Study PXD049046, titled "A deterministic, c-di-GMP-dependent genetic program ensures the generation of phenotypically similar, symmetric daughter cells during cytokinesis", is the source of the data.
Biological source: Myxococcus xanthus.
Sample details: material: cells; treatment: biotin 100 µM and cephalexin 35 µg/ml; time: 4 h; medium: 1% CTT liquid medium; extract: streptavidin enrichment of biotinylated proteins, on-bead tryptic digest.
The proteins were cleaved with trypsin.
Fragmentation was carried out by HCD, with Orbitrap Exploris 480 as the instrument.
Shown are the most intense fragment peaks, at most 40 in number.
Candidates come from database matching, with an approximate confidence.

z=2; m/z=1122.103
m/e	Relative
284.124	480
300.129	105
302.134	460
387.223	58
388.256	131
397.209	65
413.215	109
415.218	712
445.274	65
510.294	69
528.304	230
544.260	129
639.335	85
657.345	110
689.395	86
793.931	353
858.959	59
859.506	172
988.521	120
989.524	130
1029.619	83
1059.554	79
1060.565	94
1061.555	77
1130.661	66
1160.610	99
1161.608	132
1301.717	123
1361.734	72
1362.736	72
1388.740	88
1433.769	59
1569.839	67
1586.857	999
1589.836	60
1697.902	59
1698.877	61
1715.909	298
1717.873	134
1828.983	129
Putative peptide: DSVIIEPTSGNTGIGLAMVAAVK
Match probability: 0.99
Calculated monoisotopic mass: 2242.1879 Da
Backbone bonds with an ion: 10 of 22
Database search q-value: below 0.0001
Interpreted peaks: 284.124 b3-H2O | 302.134 b3 | 387.223 a4 | 388.256 y4 | 397.209 b4-H2O | 415.218 b4 | 510.294 b5-H2O | 528.304 b5 | 639.335 b6-H2O | 657.345 b6 | 689.395 y7 | 793.931 y17^2 | 859.506 y9 | 1029.619 y11 | 1130.661 y12 | 1301.717 y14 | 1569.839 y17-NH3 | 1586.857 y17 | 1697.902 y18-H2O | 1698.877 y18-NH3 | 1715.909 y18 | 1828.983 y19
Probable second peptide in the scan: NGQLISSAGQTQNIDTTSLASLTAGNVAAMGGLAK (3+), giving 300.129 b3 | 413.215 b4 | 445.274 y5 | 988.521 y11 | 1059.554 y12 | 1160.610 y13